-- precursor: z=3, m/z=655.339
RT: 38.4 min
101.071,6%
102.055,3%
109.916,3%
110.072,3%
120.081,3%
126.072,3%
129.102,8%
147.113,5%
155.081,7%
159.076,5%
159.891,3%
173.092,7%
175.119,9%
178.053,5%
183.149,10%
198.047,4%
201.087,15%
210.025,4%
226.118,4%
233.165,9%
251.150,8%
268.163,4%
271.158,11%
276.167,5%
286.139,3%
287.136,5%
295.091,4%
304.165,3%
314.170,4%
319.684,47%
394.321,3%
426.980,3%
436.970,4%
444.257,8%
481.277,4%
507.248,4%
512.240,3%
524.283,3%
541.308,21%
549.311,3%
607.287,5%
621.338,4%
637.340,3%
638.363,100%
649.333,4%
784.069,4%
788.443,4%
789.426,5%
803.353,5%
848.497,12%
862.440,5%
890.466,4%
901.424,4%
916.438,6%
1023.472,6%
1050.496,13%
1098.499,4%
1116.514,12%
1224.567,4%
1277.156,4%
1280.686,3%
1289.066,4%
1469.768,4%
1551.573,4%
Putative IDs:
- AELGDKEASSAGPLPPPTAR	0.90
Modifications: none
Molecular formula: C84H138N24O30
Calculated mass: 1963.0011 Da
Cleavages seen: 9 of 19
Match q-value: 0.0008
Observed mass: 1962.995 Da
Order taken from the database: A1-E2, G4-S9, S10-G12, P17-A19
Peak identities:
- imm E, 102.06
- GP internal, 155.08
- AS internal, 159.08
- a2, 173.09
- y1, 175.12
- b2, 201.09
- AGP internal, 226.12
- GPL internal, 268.16
- y5^2, 271.16
- LGD internal, 286.14
- b3, 314.17
- y6^2, 319.68
- y4, 444.26
- y5-17, 524.28
- y5, 541.31
- b13^2, 607.29
- y6-17, 621.34
- y6, 638.36
- p-18^3, 649.33
- y8, 848.50
- b9, 901.42
- b12-18, 1098.50
- b12, 1116.51

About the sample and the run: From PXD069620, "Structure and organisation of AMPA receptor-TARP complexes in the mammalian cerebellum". This sample is of Sus scrofa domesticus origin. Sample conditions: material: cerebellar synaptosome AMPA receptor complexes; treatment: GluA4 nanobody (Nb74) pull-down. Protease: trypsin. The measurements used Q Exactive Plus as the mass spectrometer and HCD for fragmentation.